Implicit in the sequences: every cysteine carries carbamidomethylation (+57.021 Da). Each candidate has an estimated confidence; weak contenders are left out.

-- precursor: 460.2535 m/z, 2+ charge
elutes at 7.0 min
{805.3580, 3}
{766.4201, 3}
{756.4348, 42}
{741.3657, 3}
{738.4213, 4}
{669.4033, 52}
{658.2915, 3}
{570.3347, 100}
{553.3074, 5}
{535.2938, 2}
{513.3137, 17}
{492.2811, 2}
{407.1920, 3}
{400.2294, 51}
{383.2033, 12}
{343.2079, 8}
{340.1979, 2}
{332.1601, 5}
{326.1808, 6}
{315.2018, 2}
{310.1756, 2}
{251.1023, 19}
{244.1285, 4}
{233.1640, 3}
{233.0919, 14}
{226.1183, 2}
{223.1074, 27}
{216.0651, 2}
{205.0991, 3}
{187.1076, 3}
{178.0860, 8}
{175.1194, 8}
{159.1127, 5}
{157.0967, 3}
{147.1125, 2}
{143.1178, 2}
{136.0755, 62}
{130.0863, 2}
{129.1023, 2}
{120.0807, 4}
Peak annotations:
- int VG-CO, 129.10
- imm(Y), 136.08
- int VG, 157.10
- int SV-CO, 159.11
- y1, 175.12
- int SV, 187.11
- a2, 223.11
- int GPA, 226.12
- b2-H2O, 233.09
- int SVG, 244.13
- b2, 251.10
- y3-NH3, 326.18
- b3-H2O, 332.16
- y3, 343.21
- y4-NH3, 383.20
- y4, 400.23
- b4, 407.19
- y5, 513.31
- y6-NH3, 553.31
- y6, 570.33
- y7, 669.40
- y8-H2O, 738.42
- y8, 756.43
Likeliest peptide: YSVGIGPAR (0.99)
PTMs: none; Chemical formula: C41H66N12O12; Calculated mass: 918.4923 Da; Mass error: +0.1 ppm; Explained intensity: 90%; Cleavages seen: 7 of 8; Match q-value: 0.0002

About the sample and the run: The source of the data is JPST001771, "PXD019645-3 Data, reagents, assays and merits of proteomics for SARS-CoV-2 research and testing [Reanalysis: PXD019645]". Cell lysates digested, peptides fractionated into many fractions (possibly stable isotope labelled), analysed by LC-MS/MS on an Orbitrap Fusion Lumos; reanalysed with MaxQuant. Sample conditions: material: cells. enzyme=trypsin. Recorded on Orbitrap Fusion Lumos.